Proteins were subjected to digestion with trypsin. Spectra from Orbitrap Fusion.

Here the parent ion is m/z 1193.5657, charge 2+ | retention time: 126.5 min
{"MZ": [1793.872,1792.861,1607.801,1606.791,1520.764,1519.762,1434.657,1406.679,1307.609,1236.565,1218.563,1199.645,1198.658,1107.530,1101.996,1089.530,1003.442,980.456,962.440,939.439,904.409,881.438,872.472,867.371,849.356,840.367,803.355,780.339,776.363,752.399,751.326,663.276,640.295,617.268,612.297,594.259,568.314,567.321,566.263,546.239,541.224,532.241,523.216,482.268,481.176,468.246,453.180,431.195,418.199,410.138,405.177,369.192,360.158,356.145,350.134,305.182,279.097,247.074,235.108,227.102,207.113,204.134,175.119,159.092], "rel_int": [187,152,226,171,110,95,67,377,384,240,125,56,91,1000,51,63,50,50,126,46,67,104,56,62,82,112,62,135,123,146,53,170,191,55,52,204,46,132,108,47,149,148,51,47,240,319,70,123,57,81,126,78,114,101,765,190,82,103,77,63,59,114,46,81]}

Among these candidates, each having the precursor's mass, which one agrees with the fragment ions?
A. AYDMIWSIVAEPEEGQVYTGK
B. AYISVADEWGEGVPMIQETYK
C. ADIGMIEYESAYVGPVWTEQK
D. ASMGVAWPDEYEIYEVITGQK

A; AYDMIWSIVAEPEEGQVYTGK.

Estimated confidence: 99%
Annotated peaks:
mz,ion
159.09,W immonium
204.13,y2
207.11,a2
227.10,int EP
235.11,b2
247.07,int DM
279.10,int YD
305.18,y3
350.13,b3
356.15,int EPE
360.16,int DMI
410.14,int YDM
453.18,a4
468.25,y4
481.18,b4
541.22,int PEEGQ
546.24,int DMIW
566.26,a5
594.26,b5
640.30,int PEEGQV
752.40,y7
780.34,b6
849.36,b7-18
867.37,b7
881.44,y8
962.44,b8-18
980.46,b8
1089.53,y10-18
1107.53,y10
1218.56,y11-18
1236.57,y11
1307.61,y12
1406.68,y13
1519.76,y14
1520.76,y14+i
1606.79,y15
1607.80,y15+i
1792.86,y16
1793.87,y16+i